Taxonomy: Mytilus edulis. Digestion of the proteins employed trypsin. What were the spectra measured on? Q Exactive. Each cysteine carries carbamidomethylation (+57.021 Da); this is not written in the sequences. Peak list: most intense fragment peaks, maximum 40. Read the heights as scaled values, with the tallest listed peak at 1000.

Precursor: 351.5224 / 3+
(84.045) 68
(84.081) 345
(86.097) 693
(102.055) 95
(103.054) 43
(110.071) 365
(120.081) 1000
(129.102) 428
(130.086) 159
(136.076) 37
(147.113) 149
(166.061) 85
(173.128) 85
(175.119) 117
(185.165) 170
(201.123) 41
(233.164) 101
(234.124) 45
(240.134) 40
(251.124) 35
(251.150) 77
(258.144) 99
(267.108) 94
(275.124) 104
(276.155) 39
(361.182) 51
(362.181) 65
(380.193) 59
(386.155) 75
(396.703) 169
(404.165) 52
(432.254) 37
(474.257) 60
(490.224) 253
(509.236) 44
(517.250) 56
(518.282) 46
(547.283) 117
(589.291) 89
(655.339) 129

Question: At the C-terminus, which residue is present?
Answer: That is lysine (K).

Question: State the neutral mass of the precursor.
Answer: Result 1051.545 Da; calc: (m/z − 1.00728) × 3.

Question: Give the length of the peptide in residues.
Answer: Residues: 8.

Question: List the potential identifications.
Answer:
1) FIHHEIEK, probability 0.99

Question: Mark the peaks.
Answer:
mz,ion
84.045,immonium E-H2O
84.081,immonium K-NH3
86.097,immonium L/I
102.055,immonium E
110.071,immonium H
120.081,immonium F
129.102,y1-H2O
130.086,y1-NH3
147.113,y1
233.164,a2
251.150,int. IH
258.144,y2-H2O
267.108,int. HE
275.124,int. HH
276.155,y2
362.181,int. HEI-H2O
380.193,int. HEI
386.155,int. HHE-H2O
396.703,y6++
404.165,int. HHE
509.236,int. HEIE
517.250,int. IHHE
518.282,y4
655.339,y5

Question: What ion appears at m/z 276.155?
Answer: At m/z 276.155: y2, corresponding to the last 2 residues (EK), charge 1+.